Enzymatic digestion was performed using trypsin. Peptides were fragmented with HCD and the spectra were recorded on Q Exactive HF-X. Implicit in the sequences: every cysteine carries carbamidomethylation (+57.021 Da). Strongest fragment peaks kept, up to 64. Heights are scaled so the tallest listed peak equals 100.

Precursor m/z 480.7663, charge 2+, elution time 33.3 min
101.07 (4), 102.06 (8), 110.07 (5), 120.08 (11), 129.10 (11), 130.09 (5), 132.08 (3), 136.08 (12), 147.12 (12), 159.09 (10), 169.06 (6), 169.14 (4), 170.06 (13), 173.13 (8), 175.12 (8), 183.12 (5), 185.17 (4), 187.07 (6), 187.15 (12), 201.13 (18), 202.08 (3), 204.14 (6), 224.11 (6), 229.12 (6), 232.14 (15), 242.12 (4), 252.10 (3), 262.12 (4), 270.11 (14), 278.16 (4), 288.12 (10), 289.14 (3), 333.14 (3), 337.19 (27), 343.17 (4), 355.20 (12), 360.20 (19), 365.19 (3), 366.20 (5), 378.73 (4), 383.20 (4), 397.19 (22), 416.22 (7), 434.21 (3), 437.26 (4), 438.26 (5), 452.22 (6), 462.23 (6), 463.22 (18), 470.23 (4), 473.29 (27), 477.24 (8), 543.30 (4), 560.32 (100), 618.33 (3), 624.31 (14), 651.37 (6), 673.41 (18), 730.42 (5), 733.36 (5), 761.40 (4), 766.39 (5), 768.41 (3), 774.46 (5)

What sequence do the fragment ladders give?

Given a precursor m/z of 480.7663 and a charge of 2+, the neutral mass equals 959.518 Da.

The y-ion series, read from the C-terminus, with a start of 19.018 (water plus a proton):
y1 175.12: +156.10 = R
y2 232.14: +57.02 = G
y3 360.20: +128.06 = Q
y4 473.29: +113.09 = L/I
y5 560.32: +87.03 = S
y6 673.41: +113.09 = L/I
y7 774.46: +101.05 = T
Beyond the last y ion, up to the whole peptide (MH+): 186.07 = a gap, perhaps W, or A + D, or E + G

From a start of one proton (1.007), the b ions read from the N-terminal end:
b? 187.07: +186.06 = a gap, perhaps W, or A + D, or E + G
b? 288.12: +101.05 = T

That gives <186.06>TLSLQGR; these steps do not settle the rest. Read L as L or I.

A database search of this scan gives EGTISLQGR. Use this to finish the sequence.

EG weighs 186.064, for the gap of 186.06.
Peptide mass: 959.504 Da (calculated).

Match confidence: 0.99
Fragment annotation: {"immonium Q": 101.07, "a(1)": 102.06, "b(2)-H2O": 169.06, "internal IS-CO": 173.13, "y(1)": 175.12, "internal IS-H2O": 183.12, "b(2)": 187.07, "internal IS": 201.13, "y(2)": 232.14, "b(3)-H2O": 270.11, "b(3)": 288.12, "y(3)": 360.20, "y(7)-H2O++": 378.73, "b(4)-H2O": 383.20, "b(5)-H2O": 470.23, "y(4)": 473.29, "y(5)-NH3": 543.30, "y(5)": 560.32, "y(6)": 673.41, "y(7)": 774.46}